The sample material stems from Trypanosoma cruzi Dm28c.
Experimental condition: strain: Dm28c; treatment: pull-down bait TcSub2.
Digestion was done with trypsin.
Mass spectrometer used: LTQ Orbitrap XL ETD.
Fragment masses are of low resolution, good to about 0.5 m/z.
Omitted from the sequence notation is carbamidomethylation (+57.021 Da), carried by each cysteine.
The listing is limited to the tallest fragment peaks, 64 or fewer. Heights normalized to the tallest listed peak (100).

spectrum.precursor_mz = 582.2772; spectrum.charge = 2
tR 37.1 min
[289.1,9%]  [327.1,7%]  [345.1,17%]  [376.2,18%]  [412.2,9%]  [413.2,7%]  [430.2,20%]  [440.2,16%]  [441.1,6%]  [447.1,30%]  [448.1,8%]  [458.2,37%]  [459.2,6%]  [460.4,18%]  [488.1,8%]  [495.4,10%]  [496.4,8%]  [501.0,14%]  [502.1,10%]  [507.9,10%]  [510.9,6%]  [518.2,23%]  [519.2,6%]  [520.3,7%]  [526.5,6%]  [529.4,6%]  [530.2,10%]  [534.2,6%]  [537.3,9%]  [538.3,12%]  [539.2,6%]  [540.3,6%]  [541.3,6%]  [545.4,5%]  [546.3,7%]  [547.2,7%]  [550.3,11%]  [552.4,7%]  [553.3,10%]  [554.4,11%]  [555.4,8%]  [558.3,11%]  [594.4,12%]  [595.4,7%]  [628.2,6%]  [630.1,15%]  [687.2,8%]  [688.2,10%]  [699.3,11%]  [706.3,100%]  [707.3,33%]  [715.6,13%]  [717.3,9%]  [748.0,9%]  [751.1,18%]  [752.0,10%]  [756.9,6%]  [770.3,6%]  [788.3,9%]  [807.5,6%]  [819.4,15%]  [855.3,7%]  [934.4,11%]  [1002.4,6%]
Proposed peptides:
#1 TGADIMGAASGGR, high, 99%
Calculated mass: 1162.5401 Da
Share of listed intensity explained: 52%
Stretches of unproven order: T1-A3, M6-G7, G11-R13
Ions assigned:
* 289.1 = y3 +GGR
* 376.2 = y4 +S
* 447.1 = y5 +A
* 518.2 = y6 +A
* 706.3 = y8 +MG
* 819.4 = y9 +I
* 934.4 = y10 +D
* 345.1 = b4
* 458.2 = b5 +I
* 717.3 = b8 +MGA
* 788.3 = b9 +A
* 327.1 = b4-18
* 440.2 = b5-18
* 628.2 = b7-18
* 699.3 = b8-18
* 770.3 = b9-18
* 430.2 = a5 or y5-17
* 441.1 = b5-18 13C
* 448.1 = y5 13C
* 459.2 = b5 13C
* 519.2 = y6 13C
* 707.3 = y8 13C